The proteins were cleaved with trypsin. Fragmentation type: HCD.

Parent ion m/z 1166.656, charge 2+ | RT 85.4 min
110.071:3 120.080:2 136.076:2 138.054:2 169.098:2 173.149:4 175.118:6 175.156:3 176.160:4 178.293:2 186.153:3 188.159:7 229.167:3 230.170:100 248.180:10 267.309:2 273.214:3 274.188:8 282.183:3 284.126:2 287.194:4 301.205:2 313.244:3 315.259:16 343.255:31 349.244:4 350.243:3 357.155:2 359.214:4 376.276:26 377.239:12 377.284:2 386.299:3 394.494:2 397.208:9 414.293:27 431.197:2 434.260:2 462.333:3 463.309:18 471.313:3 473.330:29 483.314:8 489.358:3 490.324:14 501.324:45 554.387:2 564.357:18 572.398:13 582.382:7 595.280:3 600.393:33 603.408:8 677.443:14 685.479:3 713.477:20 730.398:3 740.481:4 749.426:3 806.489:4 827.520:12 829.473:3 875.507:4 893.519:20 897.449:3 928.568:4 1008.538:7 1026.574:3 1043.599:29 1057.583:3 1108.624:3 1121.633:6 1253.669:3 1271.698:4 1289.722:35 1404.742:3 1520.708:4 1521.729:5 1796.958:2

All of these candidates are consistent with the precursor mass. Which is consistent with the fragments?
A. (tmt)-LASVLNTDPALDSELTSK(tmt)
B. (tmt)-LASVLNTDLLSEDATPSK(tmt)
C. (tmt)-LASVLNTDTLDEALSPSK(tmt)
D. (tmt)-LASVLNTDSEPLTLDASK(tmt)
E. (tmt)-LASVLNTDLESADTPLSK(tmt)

Which one? A, (tmt)-LASVLNTDPALDSELTSK(tmt). How many b and y ions does each candidate match? 18 for A, 12 for B, 12 for C, 12 for D and 12 for E.

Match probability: 0.99
Assignments: 169.098 int PA; 230.170 cleaved tag; 282.183 int PAL; 284.126 int DPA; 315.259 a1; 343.255 b1; 376.276 y1; 386.299 a2; 397.208 int DPAL; 414.293 b2; 463.309 y2; 473.330 a3; 483.314 b3-H2O; 501.324 b3; 564.357 y3; 572.398 a4; 582.382 b4-H2O; 600.393 b4; 677.443 y4; 685.479 a5; 713.477 b5; 806.489 y5; 827.520 b6; 875.507 y6-H2O; 893.519 y6; 928.568 b7; 1008.538 y7; 1026.574 b8-NH3; 1043.599 b8; 1121.633 y8; 1271.698 y10-H2O; 1289.722 y10; 1404.742 y11